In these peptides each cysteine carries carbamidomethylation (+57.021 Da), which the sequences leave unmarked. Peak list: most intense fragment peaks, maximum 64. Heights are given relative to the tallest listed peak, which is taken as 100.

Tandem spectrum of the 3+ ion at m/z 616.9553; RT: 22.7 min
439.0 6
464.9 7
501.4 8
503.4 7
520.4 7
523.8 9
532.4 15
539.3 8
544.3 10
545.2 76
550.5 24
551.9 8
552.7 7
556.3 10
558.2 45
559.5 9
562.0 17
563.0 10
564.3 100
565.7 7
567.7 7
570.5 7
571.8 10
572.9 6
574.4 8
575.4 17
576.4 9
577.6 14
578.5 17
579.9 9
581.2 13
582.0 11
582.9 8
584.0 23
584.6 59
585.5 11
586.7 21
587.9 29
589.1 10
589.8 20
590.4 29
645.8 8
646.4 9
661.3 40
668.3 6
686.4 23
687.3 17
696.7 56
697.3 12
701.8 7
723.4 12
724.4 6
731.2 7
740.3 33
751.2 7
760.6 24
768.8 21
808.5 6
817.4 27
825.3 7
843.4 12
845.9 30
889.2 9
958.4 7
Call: GTGPGSATACGTASSARPDK
P(correct): 90%
Modified residues: only the fixed ones
Molecular formula: C72H121N25O30S
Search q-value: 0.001
Observed mass: 1847.844 Da
Order not fixed by the main ion series: G1-T2, P4-G5, T8-A9, C10-A13, S14-K20
Peak assignments: 545.2 (b13++), 564.3 (y18+++), 575.4 (y11++), 661.3 (y13++), 696.7 (y14++), 740.3 (y15++), 760.6 (y7 or y16-NH3++), 817.4 (y17++), 845.9 (y18++)

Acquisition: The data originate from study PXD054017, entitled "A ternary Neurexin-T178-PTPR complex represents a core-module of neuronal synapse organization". Species listed for the study: Mus musculus and Rattus norvegicus. Sample details: material: brain membrane fraction; genotype: NRX3 knockout; treatment: affinity purification with anti-NRX3; method: Orbitrap Elite, CID top10. The protein sample was treated with trypsin for digestion. The data were collected using CID fragmentation. Fragment m/z values are accurate only to about 0.5.